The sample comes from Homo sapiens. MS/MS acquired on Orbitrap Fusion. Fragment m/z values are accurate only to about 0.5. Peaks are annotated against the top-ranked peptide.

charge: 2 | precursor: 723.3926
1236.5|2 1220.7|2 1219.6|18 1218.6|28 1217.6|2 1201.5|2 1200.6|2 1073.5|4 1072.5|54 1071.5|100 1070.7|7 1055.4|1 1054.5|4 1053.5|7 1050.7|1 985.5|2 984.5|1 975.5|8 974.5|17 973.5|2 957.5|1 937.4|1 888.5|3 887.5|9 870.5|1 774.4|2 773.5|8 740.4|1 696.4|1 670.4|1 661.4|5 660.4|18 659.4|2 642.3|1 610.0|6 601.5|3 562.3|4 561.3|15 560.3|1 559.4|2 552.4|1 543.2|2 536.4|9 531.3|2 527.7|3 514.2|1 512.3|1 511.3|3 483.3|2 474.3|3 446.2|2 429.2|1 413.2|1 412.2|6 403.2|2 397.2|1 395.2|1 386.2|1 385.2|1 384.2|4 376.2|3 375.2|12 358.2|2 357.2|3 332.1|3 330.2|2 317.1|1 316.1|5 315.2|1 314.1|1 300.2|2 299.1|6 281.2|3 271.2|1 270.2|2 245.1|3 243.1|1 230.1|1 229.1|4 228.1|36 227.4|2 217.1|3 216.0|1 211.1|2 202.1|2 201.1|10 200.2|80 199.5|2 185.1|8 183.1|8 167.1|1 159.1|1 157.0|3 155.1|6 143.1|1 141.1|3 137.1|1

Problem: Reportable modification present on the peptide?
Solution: Reportable modification: yes; a heavy SILAC label on R13.

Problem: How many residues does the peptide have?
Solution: 13 residues in total.

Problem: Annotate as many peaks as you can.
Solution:
185.1 y1 +R[Label:13C(6)15N(4)]
332.1 y2 +F
403.2 y3 +A
474.3 y4 +A
561.3 y5 +S
660.4 y6 +V
773.5 y7 +L
887.5 y8 +N
974.5 y9 +S
1071.5 y10 +P
536.4 y10++
1218.6 y11 +F
610.0 y11++
228.1 b2 +NI
375.2 b3 +F
1053.5 y10-H2O
211.1 b2-NH3
357.2 b3-H2O
200.2 a2
376.2 b3 isotope
562.3 y5 isotope
661.4 y6 isotope
774.4 y7 isotope
888.5 y8 isotope
975.5 y9 isotope
1072.5 y10 isotope
1219.6 y11 isotope

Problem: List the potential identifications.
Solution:
- NIFPSNLVSAAFR[Label:13C(6)15N(4)]: 0.99

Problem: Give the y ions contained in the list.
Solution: y1, y2, y3, y4, y5, y6, y7, y8, y9, y10 and y11.